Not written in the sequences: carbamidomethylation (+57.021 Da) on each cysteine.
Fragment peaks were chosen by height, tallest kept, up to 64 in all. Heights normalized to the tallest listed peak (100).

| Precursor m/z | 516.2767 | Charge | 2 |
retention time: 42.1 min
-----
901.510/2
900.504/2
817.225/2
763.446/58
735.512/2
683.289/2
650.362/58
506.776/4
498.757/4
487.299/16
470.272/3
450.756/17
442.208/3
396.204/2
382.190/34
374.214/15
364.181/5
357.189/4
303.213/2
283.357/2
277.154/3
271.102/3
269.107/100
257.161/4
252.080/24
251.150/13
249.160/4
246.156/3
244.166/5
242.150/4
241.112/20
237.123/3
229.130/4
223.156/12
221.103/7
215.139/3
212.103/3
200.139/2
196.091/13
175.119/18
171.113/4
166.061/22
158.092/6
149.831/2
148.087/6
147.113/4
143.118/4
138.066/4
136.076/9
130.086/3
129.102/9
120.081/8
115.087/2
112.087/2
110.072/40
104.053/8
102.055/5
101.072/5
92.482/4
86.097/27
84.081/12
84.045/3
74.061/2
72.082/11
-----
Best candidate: MHLYLGAAR - very high
Mods: none | Chemical formula: C46H74N14O11S | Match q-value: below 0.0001 | Neutral mass: 1030.539 Da | Order not shown by the fragments: G6-A7
Peak identities: 86.097 immonium L/I | 104.053 immonium M | 110.072 immonium H | 112.087 immonium R-NH3 | 136.076 immonium Y | 143.118 int LG-CO | 158.092 y1-NH3 | 171.113 int LG | 175.119 y1 | 223.156 int HL-CO | 229.130 y2-NH3 | 241.112 a2 | 242.150 int LGA | 246.156 y2 | 249.160 int LY-CO | 251.150 int HL | 269.107 b2 | 277.154 int LY | 357.189 y4-NH3 | 364.181 b3-H2O | 374.214 y4 | 382.190 b3 | 450.756 y8(2+) | 470.272 y5-NH3 | 487.299 y5 | 650.362 y6 | 763.446 y7 | 900.504 y8 | 901.510 y8 M+1

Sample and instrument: The specimen is from Dicentrarchus labrax. Conditions of this sample: material: liver; time: 85 days of feeding. The protein sample was treated with trypsin for digestion. The mass spectrometer used for acquisition was Q Exactive.